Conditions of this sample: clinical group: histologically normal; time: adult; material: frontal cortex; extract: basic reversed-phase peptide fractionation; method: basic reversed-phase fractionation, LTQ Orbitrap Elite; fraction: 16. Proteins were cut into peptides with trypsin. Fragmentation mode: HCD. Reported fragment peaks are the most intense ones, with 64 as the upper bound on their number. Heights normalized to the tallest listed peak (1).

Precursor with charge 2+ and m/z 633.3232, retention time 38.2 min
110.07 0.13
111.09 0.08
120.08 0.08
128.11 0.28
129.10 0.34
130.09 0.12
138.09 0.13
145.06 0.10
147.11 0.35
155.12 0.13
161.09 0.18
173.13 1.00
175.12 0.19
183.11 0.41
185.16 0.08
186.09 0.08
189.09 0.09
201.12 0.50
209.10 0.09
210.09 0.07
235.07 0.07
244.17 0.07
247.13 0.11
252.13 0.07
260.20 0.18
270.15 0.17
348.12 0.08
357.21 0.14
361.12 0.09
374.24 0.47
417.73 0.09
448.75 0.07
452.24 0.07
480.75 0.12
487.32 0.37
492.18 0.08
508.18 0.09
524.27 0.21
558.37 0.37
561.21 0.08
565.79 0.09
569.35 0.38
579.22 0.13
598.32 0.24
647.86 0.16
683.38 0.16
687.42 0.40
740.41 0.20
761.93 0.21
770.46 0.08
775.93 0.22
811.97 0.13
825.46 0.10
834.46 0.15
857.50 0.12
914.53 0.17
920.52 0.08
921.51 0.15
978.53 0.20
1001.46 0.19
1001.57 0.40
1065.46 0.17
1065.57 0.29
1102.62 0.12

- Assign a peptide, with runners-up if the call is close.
  VTSGSM[+15.9949]EALNLK
Estimated confidence: 99%

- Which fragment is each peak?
  a2 (173.13), b2 (201.12), y3 (374.24), b2-H2O (183.11), y4 (487.32), y1 (147.11), y1-H2O (129.10), y2 (260.20), b3-H2O (270.15), y3-NH3 (357.21), y1-NH3 (130.09), y7(2+) (417.73), internal-M[+15.9949]EA (348.12), y8-H2O(2+) (452.24)

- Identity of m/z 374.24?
  Peak m/z 374.24 -> y3: the last 3 residues (NLK), charge 1+.

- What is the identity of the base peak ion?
  The ion at m/z 173.13 is a2, corresponding to the first 2 residues (VT), charge 1+, minus CO.

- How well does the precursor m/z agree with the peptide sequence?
  Theory gives m/z 633.3239; the error is then -1.1 ppm.

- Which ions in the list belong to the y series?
  y1, y2, y3, y4 and y7.